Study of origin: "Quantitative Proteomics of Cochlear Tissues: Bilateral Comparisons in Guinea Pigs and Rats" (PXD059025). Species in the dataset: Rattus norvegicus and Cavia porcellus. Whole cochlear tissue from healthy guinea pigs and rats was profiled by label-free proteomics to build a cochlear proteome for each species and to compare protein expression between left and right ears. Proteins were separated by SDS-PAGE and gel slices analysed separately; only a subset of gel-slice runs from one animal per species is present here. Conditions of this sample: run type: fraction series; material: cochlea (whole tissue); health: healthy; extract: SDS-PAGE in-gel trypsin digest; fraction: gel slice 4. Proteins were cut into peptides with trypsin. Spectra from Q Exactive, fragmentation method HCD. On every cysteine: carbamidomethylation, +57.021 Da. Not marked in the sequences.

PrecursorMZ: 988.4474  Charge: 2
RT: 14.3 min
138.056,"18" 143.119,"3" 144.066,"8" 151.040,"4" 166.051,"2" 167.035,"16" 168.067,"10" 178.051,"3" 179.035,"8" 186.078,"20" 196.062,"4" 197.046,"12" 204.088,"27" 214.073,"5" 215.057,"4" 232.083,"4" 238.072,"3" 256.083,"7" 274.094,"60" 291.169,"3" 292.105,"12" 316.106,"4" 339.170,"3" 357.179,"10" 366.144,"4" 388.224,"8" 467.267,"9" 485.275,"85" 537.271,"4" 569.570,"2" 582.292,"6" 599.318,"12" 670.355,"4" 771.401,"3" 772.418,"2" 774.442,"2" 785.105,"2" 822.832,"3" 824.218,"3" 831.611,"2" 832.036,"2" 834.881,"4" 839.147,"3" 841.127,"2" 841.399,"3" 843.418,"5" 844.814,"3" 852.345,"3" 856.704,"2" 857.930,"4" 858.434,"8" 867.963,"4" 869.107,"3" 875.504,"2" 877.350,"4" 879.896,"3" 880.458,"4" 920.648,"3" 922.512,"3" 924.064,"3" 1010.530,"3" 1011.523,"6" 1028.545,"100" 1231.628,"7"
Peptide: AVSTANPPSGK with O-linked sugar of composition HexNAc1Hex1NeuAc2 (+947.323 Da) (unlocalised), good
Neutral mass: 1974.880 Da
Annotation: 138.056 = HexNAc fragment, 143.119 = a2, 144.066 = HexNAc fragment, 168.067 = HexNAc-2H2O, 186.078 = HexNAc-H2O, 204.088 = HexNAc, 274.094 = NeuAc-H2O, 291.169 = y3, 292.105 = NeuAc, 339.170 = internal PPSG, 366.144 = HexHexNAc, 388.224 = y4, 467.267 = y5-H2O, 485.275 = y5, 582.292 = y6-NH3, 599.318 = y6, 670.355 = y7, 771.401 = y8, 841.399 = y9-NH3, 858.434 = y9, 1028.545 = Y0, 1231.628 = Y1